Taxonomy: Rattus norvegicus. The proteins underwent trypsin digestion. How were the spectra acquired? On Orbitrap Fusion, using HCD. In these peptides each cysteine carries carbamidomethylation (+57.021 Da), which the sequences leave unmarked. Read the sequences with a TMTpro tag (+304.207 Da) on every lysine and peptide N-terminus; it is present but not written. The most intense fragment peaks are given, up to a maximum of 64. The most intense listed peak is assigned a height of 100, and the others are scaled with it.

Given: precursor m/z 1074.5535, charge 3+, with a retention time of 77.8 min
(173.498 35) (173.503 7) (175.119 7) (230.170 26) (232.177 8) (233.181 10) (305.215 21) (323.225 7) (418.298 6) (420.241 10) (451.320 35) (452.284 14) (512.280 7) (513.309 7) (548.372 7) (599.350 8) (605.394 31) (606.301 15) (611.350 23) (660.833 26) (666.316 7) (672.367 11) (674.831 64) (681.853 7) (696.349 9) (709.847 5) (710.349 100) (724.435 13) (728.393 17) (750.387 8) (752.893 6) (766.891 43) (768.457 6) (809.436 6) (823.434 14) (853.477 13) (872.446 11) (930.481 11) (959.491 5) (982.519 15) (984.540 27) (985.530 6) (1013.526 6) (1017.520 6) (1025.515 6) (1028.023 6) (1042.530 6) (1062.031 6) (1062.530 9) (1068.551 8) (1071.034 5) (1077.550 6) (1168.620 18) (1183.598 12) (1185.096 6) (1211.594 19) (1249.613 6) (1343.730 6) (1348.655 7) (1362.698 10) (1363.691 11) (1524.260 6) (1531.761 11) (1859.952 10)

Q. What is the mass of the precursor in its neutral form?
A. Computed: 3220.639 Da. Method: (m/z − 1.00728) × 3.

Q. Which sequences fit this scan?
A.
1) RCEAFGWHAIIVDGHSVEELCK, almost certain

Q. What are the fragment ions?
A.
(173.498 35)[?] (173.503 7)[?] (175.119 7)[?] (230.170 26)[?] (232.177 8)[?] (233.181 10)[?] (305.215 21)[tag ion] (323.225 7)[?] (418.298 6)[?] (420.241 10)[?] (451.320 35)[y1] (452.284 14)[?] (512.280 7)[?] (513.309 7)[?] (548.372 7)[?] (599.350 8)[?] (605.394 31)[?] (606.301 15)[b7^2+] (611.350 23)[y2] (660.833 26)[?] (666.316 7)[b8-NH3^2+] (672.367 11)[?] (674.831 64)[b8^2+] (681.853 7)[y9^2+] (696.349 9)[?] (709.847 5)[?] (710.349 100)[b9^2+] (724.435 13)[y3] (728.393 17)[?] (750.387 8)[b3] (752.893 6)[?] (766.891 43)[b10^2+] (768.457 6)[?] (809.436 6)[?] (823.434 14)[b11^2+] (853.477 13)[y4] (872.446 11)[?] (930.481 11)[b13^2+] (959.491 5)[?] (982.519 15)[y5] (984.540 27)[?] (985.530 6)[?] (1013.526 6)[?] (1017.520 6)[?] (1025.515 6)[b6] (1028.023 6)[?] (1042.530 6)[?] (1062.031 6)[b16-H2O^2+] (1062.530 9)[b16-NH3^2+] (1068.551 8)[prec-H2O^3+] (1071.034 5)[b16^2+] (1077.550 6)[?] (1168.620 18)[y7] (1183.598 12)[a7] (1185.096 6)[b18^2+] (1211.594 19)[b7] (1249.613 6)[b19^2+] (1343.730 6)[?] (1348.655 7)[b8] (1362.698 10)[y9] (1363.691 11)[y9 isotope] (1524.260 6)[?] (1531.761 11)[?] (1859.952 10)[b13]

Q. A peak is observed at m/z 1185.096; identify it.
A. You are looking at b18^2+ at m/z 1185.096, which corresponds to the first 18 residues (RCEAFGWHAIIVDGHSVE), charge 2+.

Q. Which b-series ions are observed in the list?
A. b3, b6, b7, b8, b9, b10, b11, b13, b16, b18 and b19.